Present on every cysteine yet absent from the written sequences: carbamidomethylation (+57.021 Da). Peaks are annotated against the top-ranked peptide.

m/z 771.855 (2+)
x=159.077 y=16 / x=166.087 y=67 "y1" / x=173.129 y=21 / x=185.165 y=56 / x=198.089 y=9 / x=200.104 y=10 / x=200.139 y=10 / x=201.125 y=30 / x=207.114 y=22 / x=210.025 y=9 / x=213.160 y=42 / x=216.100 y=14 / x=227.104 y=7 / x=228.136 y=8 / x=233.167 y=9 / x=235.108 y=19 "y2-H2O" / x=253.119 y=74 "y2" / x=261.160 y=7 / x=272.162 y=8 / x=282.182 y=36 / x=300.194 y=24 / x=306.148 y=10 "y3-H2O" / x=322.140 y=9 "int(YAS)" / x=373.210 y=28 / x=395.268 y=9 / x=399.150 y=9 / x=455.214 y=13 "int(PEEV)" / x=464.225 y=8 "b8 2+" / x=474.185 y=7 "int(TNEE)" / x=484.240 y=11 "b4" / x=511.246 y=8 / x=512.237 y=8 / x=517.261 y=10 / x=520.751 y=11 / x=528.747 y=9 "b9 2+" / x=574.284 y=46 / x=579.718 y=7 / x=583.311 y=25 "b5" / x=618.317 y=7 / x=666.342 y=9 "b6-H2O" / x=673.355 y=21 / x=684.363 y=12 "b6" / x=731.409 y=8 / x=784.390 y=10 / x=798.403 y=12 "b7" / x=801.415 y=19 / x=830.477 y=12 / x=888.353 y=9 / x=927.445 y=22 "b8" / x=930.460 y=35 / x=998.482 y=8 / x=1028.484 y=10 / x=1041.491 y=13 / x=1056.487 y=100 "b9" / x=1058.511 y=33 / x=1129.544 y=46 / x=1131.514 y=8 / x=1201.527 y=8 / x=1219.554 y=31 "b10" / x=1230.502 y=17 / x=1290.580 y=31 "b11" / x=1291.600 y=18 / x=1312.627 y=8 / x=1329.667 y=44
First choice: KPEEVTNEEYASF, 99%
Elemental formula: C68H99N15O26 | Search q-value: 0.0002 | Specificity: one end was not made by the enzyme

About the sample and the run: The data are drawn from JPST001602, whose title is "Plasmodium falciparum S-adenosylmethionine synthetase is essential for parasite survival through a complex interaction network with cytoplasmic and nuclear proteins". Conditions of this sample: organism: Plasmodium falciparum; strain: NF54; extract: streptavidin pull-down of biotinylated proteins; method: nanoLC-MS/MS Orbitrap Exploris 480 DDA positive mode. Protein digestion was performed with trypsin. Fragmentation technique: HCD.